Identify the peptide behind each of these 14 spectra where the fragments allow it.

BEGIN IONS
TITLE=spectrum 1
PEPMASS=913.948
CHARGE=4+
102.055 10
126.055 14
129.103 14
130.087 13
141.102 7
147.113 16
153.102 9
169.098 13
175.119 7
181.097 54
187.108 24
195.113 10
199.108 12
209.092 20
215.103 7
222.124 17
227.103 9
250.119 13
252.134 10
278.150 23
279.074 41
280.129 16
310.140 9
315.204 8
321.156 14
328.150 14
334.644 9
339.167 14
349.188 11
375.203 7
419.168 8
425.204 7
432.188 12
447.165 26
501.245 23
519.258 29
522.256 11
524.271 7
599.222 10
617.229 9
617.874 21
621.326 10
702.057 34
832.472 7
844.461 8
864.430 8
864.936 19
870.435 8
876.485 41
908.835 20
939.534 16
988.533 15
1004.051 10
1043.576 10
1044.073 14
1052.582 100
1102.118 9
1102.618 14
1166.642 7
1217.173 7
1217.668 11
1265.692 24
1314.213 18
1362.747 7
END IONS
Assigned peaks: y1 +K at 147.113, y3 +PA at 315.204, y11^2 at 617.874, y15^2 at 832.472, y17^2 +TL at 939.534, y18^2 +E at 1004.051, y19^2 +P at 1052.582, y19^3 at 702.057, y20^2 +V at 1102.118, y21^2 +E at 1166.642, y22^2 +T at 1217.173, y23^2 +P at 1265.692, y24^2 +P at 1314.213, y24^3 at 876.485, y25^2 +P at 1362.747, y25^3 at 908.835, b2 +DV at 215.103, y1-H2O at 129.103, y1-NH3 at 130.087, y19-H2O^2 at 1043.576, y19-NH3^2 at 1044.073, a2 at 187.108, PA-CO internal at 141.102, PA internal at 169.098, PT-H2O internal at 181.097, PP internal at 195.113, PT internal at 199.108, PE-H2O internal at 209.092, PE internal at 227.103, PT(ph) internal at 279.074, PTE-H2O internal at 310.140, PTE internal at 328.150, PPTE internal at 425.204, PT(ph)PA internal at 447.165, PPPTE internal at 522.256, PPTEV internal at 524.271, PPPTEV internal at 621.326, imm. E at 102.055, y20^2 M+1 at 1102.618, y22^2 M+1 at 1217.668
Interpretation: DVPT(ph)PAST(ph)PPPTEVPETLVQSDNRPRPLVSPAK
Conf.: tentative, 55%
Runners-up: DVPT(ph)PAS(ph)TPPPTEVPETLVQSDNRPRPLVSPAK - doubtful, 20%; DVPTPAS(ph)T(ph)PPPTEVPETLVQSDNRPRPLVSPAK - doubtful, 10%
Too few site-determining ions to place the modification firmly.

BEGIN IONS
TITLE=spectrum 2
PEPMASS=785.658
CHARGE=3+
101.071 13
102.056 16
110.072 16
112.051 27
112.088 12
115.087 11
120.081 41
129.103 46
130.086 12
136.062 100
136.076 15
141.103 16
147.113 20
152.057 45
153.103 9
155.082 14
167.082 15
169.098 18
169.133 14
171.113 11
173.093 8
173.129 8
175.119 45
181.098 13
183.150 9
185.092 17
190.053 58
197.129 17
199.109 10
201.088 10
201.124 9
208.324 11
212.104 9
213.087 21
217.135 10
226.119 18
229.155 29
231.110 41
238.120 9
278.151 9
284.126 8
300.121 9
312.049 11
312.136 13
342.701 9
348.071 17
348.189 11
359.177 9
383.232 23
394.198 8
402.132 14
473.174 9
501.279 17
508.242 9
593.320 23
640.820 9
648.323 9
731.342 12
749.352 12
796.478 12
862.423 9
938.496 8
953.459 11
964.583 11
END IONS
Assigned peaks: y1 +K at 147.113, y3 +SN at 348.189, y6 +TAQ at 648.323, y9 +GTF at 953.459, b1 +(ac)-M(ox) at 190.053, y1-H2O at 129.103, y1-NH3 at 130.086, y12-H3PO4^2 at 640.820, b3-H2O at 402.132, b4-H2O at 473.174, imm. Q at 101.071, imm. E at 102.056, imm. F at 120.081
Interpretation: (ac)-M(ox)ETAEEPMT(ph)PFGTFTAQSNK
Conf.: leaning, 65%
Runners-up: (ac)-M(ox)ETAEEPMTPFGT(ph)FTAQSNK - doubtful, 10%; (ac)-M(ox)ET(ph)AEEPMTPFGTFTAQSNK - doubtful, 5%
Too few site-determining ions to place the modification firmly.

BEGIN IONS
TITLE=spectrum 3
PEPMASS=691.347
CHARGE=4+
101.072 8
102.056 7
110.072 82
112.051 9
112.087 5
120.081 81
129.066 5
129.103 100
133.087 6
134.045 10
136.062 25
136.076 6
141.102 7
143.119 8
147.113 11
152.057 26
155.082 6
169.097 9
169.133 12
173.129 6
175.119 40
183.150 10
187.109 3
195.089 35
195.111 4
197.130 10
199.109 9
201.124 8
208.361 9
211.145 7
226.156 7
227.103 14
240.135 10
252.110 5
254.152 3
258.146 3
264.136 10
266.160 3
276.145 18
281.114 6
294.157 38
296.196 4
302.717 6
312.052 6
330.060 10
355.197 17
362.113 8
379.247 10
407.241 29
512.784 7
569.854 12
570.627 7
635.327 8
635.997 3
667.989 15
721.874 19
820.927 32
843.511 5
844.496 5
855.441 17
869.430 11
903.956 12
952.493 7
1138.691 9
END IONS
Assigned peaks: y1 +R at 175.119, y12^2 at 721.874, y14^2 +PT at 820.927, y17^3 +PPS(ph) at 667.989, b2 +HG at 195.089, b3 +V at 294.157, b4 +I at 407.241, y15-H3PO4^2 at 855.441, y16-H3PO4^2 at 903.956, y17-H3PO4^2 at 952.493, b3-H2O at 276.145, b10-H3PO4^2 at 512.784, a3 at 266.160, a4 at 379.247, PEK internal at 355.197, PPS(ph) internal at 362.113, imm. Q at 101.072, imm. E at 102.056, imm. H at 110.072, imm. R-NH3 at 112.087
Interpretation: HGVIPEKPPS(ph)PTPMIQEAIEEARR
Conf.: fairly confident, 90%
Modifications: phosphorylation on S10
Elemental formula: C117H193N34O39PS
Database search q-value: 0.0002
Stretches of unproven order: H1-G2, P5-K7, P8-S10, P11-T12, P13-R23

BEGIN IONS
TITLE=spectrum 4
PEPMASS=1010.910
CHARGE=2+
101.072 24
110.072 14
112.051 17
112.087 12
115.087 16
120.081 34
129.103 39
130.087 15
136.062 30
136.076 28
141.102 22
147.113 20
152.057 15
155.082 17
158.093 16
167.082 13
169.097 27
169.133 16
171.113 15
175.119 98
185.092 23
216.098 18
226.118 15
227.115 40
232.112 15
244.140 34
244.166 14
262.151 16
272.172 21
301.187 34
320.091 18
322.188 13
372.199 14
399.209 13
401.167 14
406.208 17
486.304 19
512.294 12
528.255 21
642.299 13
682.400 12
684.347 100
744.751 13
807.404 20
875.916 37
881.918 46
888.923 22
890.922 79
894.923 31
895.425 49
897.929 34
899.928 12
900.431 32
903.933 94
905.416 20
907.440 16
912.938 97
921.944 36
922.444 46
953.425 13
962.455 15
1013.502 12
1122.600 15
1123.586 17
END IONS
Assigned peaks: y1 +R at 175.119, y2 +F at 322.188, y5 +FNT at 684.347, y7 +TD at 900.431, y8 +L at 1013.502, b2 +SR at 244.140, b3 +Q at 372.199, y1-NH3 at 158.093, y3-NH3 at 406.208, b2-NH3 at 227.115, b5-H3PO4 at 528.255, b6-H3PO4 at 642.299, imm. Q at 101.072, imm. R-NH3 at 112.087, imm. F at 120.081
Interpretation: SRQSS(ph)NTS(ph)LTDFNTFR
Conf.: tentative, 45%
Runners-up: SRQS(ph)SNTS(ph)LTDFNTFR - doubtful, 25%; SRQSS(ph)NT(ph)SLTDFNTFR - doubtful, 15%; SRQS(ph)SNT(ph)SLTDFNTFR - doubtful, 10%
Too few site-determining ions to place the modification firmly.

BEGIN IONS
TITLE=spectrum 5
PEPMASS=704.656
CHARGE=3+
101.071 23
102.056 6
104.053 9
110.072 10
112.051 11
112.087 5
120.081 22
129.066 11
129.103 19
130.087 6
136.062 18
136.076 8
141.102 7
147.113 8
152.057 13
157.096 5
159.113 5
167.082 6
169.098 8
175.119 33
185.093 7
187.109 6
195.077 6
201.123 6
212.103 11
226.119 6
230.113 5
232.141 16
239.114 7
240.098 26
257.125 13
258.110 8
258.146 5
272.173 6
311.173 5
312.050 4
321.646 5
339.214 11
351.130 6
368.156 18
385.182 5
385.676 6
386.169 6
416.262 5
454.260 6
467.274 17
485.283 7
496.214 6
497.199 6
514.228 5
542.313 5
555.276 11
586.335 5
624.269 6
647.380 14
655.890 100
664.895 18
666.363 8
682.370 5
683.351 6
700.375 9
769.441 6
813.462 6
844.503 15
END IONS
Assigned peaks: y1 +R at 175.119, y2 +G at 232.141, y4 +AI at 416.262, b2 +QQ at 257.125, b3 +Q at 385.182, b4 +E at 514.228, y5-H3PO4 at 485.283, y6-H3PO4 at 586.335, y7-H3PO4 at 700.375, y8-H3PO4 at 813.462, b2-H2O at 239.114, b2-NH3 at 240.098, b3-NH3 at 368.156, b4-H2O at 496.214, b4-NH3 at 497.199, b5-H2O at 624.269, a1 at 101.071, QQE internal at 386.169, imm. E at 102.056, imm. M at 104.053, imm. R-NH3 at 112.087
Interpretation: QQQEQQQATMLNTS(ph)AIGR
Conf.: fairly confident, 90%
Runners-up: QQQEQQQATMLNT(ph)SAIGR - doubtful, 5%
Too few site-determining ions to place the modification firmly.
Modifications: phosphorylation on S14
Elemental formula: C81H139N28O34PS
Stretches of unproven order: Q5-S14, A15-I16

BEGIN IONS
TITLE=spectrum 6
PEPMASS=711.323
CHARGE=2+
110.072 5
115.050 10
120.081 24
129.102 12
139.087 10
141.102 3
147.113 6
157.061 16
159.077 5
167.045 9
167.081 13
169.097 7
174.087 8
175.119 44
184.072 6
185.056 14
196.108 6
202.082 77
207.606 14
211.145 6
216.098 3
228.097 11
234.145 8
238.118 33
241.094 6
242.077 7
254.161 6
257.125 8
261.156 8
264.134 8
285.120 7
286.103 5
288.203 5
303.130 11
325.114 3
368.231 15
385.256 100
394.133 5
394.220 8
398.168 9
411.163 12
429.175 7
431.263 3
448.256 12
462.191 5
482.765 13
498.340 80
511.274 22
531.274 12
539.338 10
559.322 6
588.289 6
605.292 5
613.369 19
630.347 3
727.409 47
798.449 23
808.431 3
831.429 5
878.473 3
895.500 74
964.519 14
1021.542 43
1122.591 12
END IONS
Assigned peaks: y1 +R at 175.119, y2 +L at 288.203, y3 +P at 385.256, y4 +L at 498.340, y5 +D at 613.369, y6 +N at 727.409, y7 +A at 798.449, y8 +P at 895.500, y8^2 at 448.256, b2 +SN at 202.082, b3 +T at 303.130, y3-NH3 at 368.231, y8-NH3 at 878.473, y9-H3PO4 at 964.519, y9-H3PO4^2 at 482.765, y10-H3PO4 at 1021.542, y10-H3PO4^2 at 511.274, y11-H3PO4 at 1122.591, b2-H2O at 184.072, b2-NH3 at 185.056, b3-H2O at 285.120, b3-NH3 at 286.103, b5-H3PO4 at 429.175, a2 at 174.087, PA-CO internal at 141.102, TG internal at 159.077, PA internal at 169.097, LP internal at 211.145, NT internal at 216.098, PAND internal at 398.168
Interpretation: SNTGS(ph)PANDLPLR
Conf.: confident, 99%
Modifications: phosphorylation on S5
Elemental formula: C55H93N18O24P
Stretches of unproven order: S1-N2, G4-S5

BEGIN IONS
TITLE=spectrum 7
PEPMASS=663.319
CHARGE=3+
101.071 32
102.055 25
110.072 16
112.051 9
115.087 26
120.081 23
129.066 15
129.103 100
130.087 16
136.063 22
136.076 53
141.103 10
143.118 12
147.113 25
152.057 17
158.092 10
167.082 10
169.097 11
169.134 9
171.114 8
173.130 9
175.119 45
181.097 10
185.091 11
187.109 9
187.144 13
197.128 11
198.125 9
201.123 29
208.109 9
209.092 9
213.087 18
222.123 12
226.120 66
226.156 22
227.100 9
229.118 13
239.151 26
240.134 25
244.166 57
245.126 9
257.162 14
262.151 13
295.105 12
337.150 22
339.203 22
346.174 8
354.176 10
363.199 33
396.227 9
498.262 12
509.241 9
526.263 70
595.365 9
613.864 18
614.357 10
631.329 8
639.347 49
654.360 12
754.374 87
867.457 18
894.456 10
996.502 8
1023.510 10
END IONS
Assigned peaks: y1 +R at 175.119, y2 +S at 262.151, y3 +T at 363.199, y4 +Y at 526.263, y5 +I at 639.347, y6 +D at 754.374, y7 +I at 867.457, y8 +E at 996.502, b2 +KQ at 257.162, y1-NH3 at 158.092, y2-NH3 at 245.126, y3-NH3 at 346.174, y4-NH3 at 509.241, b2-H2O at 239.151, b2-NH3 at 240.134, b2-H2O^2 at 120.081, b3-NH3^2 at 169.097, b9-H3PO4 at 1023.510, QP-CO internal at 198.125, ID-CO internal at 201.123, QP internal at 226.120, ID internal at 229.118, PQL internal at 339.203, QPQ internal at 354.176, imm. Q at 101.071, imm. E at 102.055, imm. Y at 136.076
Interpretation: KQPQLS(ph)ETEIDIYTSR
Conf.: leaning, 75%
Runners-up: KQPQLSET(ph)EIDIYTSR - doubtful, 25%
Too few site-determining ions to place the modification firmly.

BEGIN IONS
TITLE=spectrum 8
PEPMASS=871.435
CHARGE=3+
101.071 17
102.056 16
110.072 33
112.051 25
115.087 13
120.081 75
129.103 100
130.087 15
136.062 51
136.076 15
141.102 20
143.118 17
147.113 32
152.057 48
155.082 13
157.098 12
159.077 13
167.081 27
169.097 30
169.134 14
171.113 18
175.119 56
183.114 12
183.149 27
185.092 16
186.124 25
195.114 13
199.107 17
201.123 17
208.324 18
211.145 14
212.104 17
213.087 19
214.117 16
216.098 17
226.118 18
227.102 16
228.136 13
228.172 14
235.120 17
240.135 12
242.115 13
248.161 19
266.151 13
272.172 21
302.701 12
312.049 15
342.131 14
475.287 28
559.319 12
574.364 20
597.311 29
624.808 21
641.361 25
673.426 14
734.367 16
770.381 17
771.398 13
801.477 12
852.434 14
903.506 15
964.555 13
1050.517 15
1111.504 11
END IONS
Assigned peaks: y1 +K at 147.113, y2 +T at 248.161, y4 +NL at 475.287, y5 +V at 574.364, y6 +V at 673.426, y7 +Q at 801.477, b2 +VK at 228.172, y1-H2O at 129.103, y1-NH3 at 130.087, y22-NH3^2 at 1050.517, b2-NH3 at 211.145, b9-H3PO4 at 771.398, imm. Q at 101.071
Interpretation: VKS(ph)TATGSGVAGTNNTDGLQVVNLTK
Conf.: doubtful, 25%
Runners-up: VKSTATGSGVAGTNNT(ph)DGLQVVNLTK - doubtful, 15%; VKST(ph)ATGSGVAGTNNTDGLQVVNLTK - doubtful, 15%; VKSTAT(ph)GSGVAGTNNTDGLQVVNLTK - doubtful, 15%
Too few site-determining ions to place the modification firmly.

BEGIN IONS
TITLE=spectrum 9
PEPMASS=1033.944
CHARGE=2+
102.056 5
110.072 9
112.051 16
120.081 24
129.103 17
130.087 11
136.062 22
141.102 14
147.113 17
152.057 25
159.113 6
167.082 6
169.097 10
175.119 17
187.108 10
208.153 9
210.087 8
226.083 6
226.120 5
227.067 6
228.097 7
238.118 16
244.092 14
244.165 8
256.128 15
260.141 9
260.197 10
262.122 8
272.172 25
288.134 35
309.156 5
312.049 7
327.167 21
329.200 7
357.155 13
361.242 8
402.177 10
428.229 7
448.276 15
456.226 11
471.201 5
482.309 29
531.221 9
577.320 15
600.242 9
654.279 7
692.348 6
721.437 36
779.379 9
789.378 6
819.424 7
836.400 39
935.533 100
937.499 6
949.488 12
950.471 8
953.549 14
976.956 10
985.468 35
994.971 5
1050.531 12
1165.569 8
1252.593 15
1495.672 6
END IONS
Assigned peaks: y1 +K at 147.113, y2 +L at 260.197, y3 +T at 361.242, y4 +S at 448.276, y5 +E at 577.320, y6 +D at 692.348, y7 +S at 779.379, y8 +G at 836.400, y9 +L at 949.488, y10 +T at 1050.531, y11 +D at 1165.569, y12 +S at 1252.593, y14 +NE at 1495.672, b2 +VS at 187.108, y1-H2O at 129.103, y1-NH3 at 130.087, b2-H2O at 169.097, b3-H3PO4 at 256.128, b4-H3PO4 at 327.167, a2 at 159.113, imm. E at 102.056, imm. F at 120.081
Interpretation: VSS(ph)AFNESDTLGSDESTLK
Conf.: fairly confident, 85%
Runners-up: VS(ph)SAFNESDTLGSDESTLK - doubtful, 10%
Too few site-determining ions to place the modification firmly.
Modifications: phosphorylation on S3
Elemental formula: C82H132N21O39P
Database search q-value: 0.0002
Stretches of unproven order: V1-S2, S3-F5, N6-E7

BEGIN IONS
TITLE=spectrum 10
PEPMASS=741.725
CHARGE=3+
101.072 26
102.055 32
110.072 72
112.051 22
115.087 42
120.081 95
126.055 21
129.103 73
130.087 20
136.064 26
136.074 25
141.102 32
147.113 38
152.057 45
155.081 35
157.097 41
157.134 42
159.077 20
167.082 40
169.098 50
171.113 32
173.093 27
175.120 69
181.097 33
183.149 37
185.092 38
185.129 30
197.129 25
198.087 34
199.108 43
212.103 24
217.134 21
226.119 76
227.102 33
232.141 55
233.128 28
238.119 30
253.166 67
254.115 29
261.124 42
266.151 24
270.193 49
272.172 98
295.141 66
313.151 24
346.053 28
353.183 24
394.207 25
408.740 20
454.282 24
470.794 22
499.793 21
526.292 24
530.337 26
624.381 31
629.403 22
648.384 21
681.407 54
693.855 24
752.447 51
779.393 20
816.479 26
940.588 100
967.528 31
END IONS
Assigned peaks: y1 +R at 175.120, y2 +P at 272.172, y7 at 779.393, b2 +LR at 270.193, b6 at 648.384, b8 +PA at 816.479, b8^2 at 408.740, y4-H3PO4 at 454.282, y6-H3PO4 at 624.381, y7-H3PO4 at 681.407, y8-H3PO4 at 752.447, y11-H3PO4 at 967.528, b2-NH3 at 253.166, b10-H2O^2 at 499.793, PSPA internal at 353.183
Interpretation: LRPPPSPALSAAGSAAGGLLS(ph)PR
Conf.: fairly confident, 90%
Modifications: phosphorylation on S21
Elemental formula: C94H160N29O31P
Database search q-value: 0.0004
Stretches of unproven order: L1-R2, P3-S6, P7-A8, L9-A16, G17-S21

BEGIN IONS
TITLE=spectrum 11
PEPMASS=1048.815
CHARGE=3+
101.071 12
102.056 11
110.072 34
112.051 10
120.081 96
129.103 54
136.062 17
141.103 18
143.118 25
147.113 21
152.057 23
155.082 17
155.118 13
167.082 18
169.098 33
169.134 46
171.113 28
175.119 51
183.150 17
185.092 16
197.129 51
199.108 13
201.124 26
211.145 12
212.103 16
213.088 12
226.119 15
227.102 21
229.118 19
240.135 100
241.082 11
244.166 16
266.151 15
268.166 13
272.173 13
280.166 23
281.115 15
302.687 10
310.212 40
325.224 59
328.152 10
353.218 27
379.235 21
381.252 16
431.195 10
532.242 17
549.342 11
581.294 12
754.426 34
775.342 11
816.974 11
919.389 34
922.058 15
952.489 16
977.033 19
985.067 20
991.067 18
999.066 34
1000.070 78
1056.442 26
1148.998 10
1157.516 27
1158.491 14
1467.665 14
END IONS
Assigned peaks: y1 +R at 175.119, y5 at 532.242, y7 +NE at 775.342, y9 +GS at 919.389, y10 +H at 1056.442, y14 at 1467.665, y23^2 at 1157.516, b2 +AV at 171.113, y23-NH3^2 at 1148.998, b3-H3PO4 at 240.135, b4-H3PO4 at 353.218, b6-H3PO4 at 549.342, a2 at 143.118, APG internal at 226.119, LPV internal at 310.212, PVLA internal at 381.252, PGFE internal at 431.195, imm. E at 102.056, imm. H at 110.072, imm. F at 120.081
Interpretation: AVS(ph)LPVLAPGFENGGTSPNSLHGSNEGNGER
Conf.: tentative, 55%
Runners-up: AVSLPVLAPGFENGGTS(ph)PNSLHGSNEGNGER - doubtful, 25%
Too few site-determining ions to place the modification firmly.

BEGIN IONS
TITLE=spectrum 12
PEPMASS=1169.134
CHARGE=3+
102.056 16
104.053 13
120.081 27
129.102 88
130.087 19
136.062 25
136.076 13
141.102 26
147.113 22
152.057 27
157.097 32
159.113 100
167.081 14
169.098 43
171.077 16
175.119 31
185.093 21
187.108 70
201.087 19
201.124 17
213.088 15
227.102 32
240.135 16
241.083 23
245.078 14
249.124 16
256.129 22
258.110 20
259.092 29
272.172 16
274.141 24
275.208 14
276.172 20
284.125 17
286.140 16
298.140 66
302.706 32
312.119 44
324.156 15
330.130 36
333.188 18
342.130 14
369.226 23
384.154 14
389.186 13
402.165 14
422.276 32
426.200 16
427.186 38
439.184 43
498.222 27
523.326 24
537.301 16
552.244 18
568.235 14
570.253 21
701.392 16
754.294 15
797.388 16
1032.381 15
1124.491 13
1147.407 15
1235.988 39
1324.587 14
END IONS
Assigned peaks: y1 +K at 147.113, y2 +K at 275.208, y3 +F at 422.276, y4 +D at 537.301, y6 +ME at 797.388, b2 +SV at 187.108, b3 +S at 274.141, y1-H2O at 129.102, y1-NH3 at 130.087, y21-H3PO4^2 at 1235.988, b2-H2O at 169.098, b3-H2O at 256.129, a2 at 159.113, PPE internal at 324.156, PED internal at 342.130, SGML internal at 389.186, PPED internal at 439.184, imm. E at 102.056, imm. M at 104.053, imm. F at 120.081, imm. Y at 136.076
Interpretation: SVSSTSGMLSPPEDEGEYDDLS(ph)DDDMEDFKK
Conf.: fairly confident, 85%
Modifications: phosphorylation on S22
Elemental formula: C141H214N33O65PS2
Stretches of unproven order: S1-V2, S4-D25, M26-E27

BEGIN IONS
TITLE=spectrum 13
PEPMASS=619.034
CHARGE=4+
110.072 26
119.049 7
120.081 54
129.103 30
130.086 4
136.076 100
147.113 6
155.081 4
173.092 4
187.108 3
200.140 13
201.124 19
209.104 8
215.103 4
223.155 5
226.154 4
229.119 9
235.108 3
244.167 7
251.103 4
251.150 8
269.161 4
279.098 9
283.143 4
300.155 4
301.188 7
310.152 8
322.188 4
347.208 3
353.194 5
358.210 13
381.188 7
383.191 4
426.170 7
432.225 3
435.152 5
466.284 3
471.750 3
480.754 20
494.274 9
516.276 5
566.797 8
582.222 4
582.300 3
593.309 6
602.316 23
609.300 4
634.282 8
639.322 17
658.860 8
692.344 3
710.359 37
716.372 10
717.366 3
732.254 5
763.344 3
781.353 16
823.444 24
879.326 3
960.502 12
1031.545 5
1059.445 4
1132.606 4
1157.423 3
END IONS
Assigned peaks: y1 +K at 147.113, y2 +P at 244.167, y3 +G at 301.188, y4 +G at 358.210, y6 +SH at 582.300, y7 +G at 639.322, y8 +A at 710.359, y9 +L at 823.444, y10 +H at 960.502, y10^2 at 480.754, y11 +A at 1031.545, y11^2 at 516.276, y12^2 +T at 566.797, y13^2 +A at 602.316, y14^2 +I at 658.860, y15^2 +D at 716.372, b2 +AK at 200.140, b7 at 879.326, b9 +YD at 1157.423, y1-H2O at 129.103, y1-NH3 at 130.086, y2-H2O at 226.154, y6-NH3^2 at 283.143, y8-H2O at 692.344, y10-H2O^2 at 471.750, y13-H2O^2 at 593.309, b3-H3PO4 at 269.161, b4-H3PO4 at 432.225, b6-H3PO4 at 634.282, b7-H3PO4 at 781.353, b9-H3PO4 at 1059.445, GP internal at 155.081, AT internal at 173.092, DI-CO internal at 201.124, AH internal at 209.104, HL-CO internal at 223.155, DI internal at 229.119, YS internal at 251.103, HL internal at 251.150, YD internal at 279.098, DIA internal at 300.155, TAH internal at 310.152, AHL internal at 322.188, ATAH internal at 381.188, DFY internal at 426.170, imm. H at 110.072, imm. F at 120.081, imm. Y at 136.076
Interpretation: AKS(ph)YSDFYDIATAHLAGSHGGPK
Conf.: leaning, 70%
Runners-up: AKSYS(ph)DFYDIATAHLAGSHGGPK - doubtful, 25%
Too few site-determining ions to place the modification firmly.

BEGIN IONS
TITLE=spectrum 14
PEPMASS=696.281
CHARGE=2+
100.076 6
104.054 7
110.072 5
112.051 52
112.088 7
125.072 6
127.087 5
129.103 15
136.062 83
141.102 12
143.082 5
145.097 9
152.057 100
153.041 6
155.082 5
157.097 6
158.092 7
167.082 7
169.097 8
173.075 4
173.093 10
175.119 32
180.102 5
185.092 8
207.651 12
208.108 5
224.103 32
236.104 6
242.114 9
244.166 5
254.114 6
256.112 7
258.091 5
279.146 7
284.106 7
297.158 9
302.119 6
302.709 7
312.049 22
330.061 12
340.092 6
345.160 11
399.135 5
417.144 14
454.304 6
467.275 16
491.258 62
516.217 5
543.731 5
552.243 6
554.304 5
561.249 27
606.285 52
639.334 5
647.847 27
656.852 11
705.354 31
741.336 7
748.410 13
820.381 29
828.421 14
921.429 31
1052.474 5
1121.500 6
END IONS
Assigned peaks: y1 +R at 175.119, y5 at 491.258, y6 +D at 606.285, y7 +V at 705.354, y8 +D at 820.381, y9 +T at 921.429, y10 +M at 1052.474, b2 +AT at 173.093, b3 +S(ph) at 340.092, y1-NH3 at 158.092, y11-H3PO4 at 1121.500, y11-H3PO4^2 at 561.249, b2-H2O at 155.082, b3-H3PO4 at 242.114, a2 at 145.097, imm. M at 104.054, imm. R-NH3 at 112.088
Interpretation: ATS(ph)MTDVDGSTAR
Conf.: confident, 98%
Modifications: phosphorylation on S3
Elemental formula: C50H87N16O26PS
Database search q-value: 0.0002
Stretches of unproven order: A1-T2, G9-A12

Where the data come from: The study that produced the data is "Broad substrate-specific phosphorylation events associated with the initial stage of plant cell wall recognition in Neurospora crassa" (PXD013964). The sample under study is from Neurospora crassa. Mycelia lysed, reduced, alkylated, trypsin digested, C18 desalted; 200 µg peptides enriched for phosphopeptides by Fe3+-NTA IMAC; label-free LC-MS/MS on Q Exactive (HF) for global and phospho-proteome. Cleavage enzyme: trypsin.